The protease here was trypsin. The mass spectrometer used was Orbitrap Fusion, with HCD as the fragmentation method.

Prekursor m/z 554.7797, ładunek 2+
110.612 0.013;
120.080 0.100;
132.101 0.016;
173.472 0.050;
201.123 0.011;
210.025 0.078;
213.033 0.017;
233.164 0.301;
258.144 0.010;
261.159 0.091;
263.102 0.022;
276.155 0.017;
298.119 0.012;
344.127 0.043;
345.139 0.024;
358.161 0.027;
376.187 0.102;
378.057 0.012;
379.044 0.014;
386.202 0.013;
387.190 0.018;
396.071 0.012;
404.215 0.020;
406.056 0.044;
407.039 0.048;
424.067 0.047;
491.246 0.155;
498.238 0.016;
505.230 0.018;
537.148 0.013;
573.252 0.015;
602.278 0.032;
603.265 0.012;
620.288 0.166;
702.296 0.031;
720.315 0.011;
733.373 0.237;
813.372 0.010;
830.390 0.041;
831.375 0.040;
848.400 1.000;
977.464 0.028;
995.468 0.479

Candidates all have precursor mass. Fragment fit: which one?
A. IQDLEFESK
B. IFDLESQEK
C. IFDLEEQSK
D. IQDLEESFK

B

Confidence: 99%
Annotated peaks: {"276.155": "y2 +EK", "404.215": "y3 +Q", "491.246": "y4 +S", "620.288": "y5 +E", "733.373": "y6 +L", "848.400": "y7 +D", "995.468": "y8 +F", "498.238": "y8^2", "261.159": "b2 +IF", "376.187": "b3 +D", "258.144": "y2-H2O", "386.202": "y3-H2O", "387.190": "y3-NH3", "602.278": "y5-H2O", "603.265": "y5-NH3", "830.390": "y7-H2O", "831.375": "y7-NH3", "977.464": "y8-H2O", "233.164": "a2", "263.102": "internal FD", "345.139": "internal ESQ", "358.161": "internal DLE", "505.230": "internal FDLE", "120.080": "immonium F"}